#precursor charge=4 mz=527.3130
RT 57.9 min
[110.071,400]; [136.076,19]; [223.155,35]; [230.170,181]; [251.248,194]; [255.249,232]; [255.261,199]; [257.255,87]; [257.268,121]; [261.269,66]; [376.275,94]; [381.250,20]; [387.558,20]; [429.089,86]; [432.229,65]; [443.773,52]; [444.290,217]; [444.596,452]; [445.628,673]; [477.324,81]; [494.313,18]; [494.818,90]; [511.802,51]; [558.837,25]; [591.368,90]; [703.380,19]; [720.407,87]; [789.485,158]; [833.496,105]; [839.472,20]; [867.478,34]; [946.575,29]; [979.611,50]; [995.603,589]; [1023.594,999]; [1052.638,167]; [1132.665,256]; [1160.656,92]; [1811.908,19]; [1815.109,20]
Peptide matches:
- (+229.16)-SDK(+229.16)PHHILENTK(+229.16) - confident
Formula: C85[13C]12H159N22[15N]3O26
Monoisotopic mass: 2105.2202 Da
Error: +1.3 ppm
Share of listed intensity explained: 53%
Backbone bonds with an ion: 10 of 11
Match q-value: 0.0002
Protein match: alcohol dehydrogenase (NADP(+)) (A0A3Q2DG47)
Protein positions: 272-283
Species: Cyprinodon variegatus
Observed mass: 2105.223 Da
Order not fixed by the main ion series: S1-D2
Peak labels: 110.071 [immonium H], 230.170 [tag ion], 376.275 [y1], 387.558 [b6(3+)], 432.229 [b2], 443.773 [b4(2+)], 477.324 [y2], 591.368 [y3], 703.380 [y4-NH3], 720.407 [y4], 789.485 [b3], 833.496 [y5], 946.575 [y6], 995.603 [a5], 1023.594 [b5], 1132.665 [a6], 1160.656 [b6]

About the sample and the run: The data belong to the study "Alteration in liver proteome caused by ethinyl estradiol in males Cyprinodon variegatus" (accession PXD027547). Biological source: Cyprinodon variegatus. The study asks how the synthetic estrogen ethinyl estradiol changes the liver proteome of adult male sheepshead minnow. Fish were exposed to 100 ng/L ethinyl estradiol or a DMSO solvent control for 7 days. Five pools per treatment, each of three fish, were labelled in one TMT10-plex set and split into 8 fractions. Sample details: run type: fraction series; material: liver; sex: male; TMT mix: 5 ethinyl estradiol 100 ng/L pools and 5 solvent control (DMSO) pools; time: 7 days exposure. The sample was digested using trypsin. The peptides were measured on LTQ Orbitrap Elite.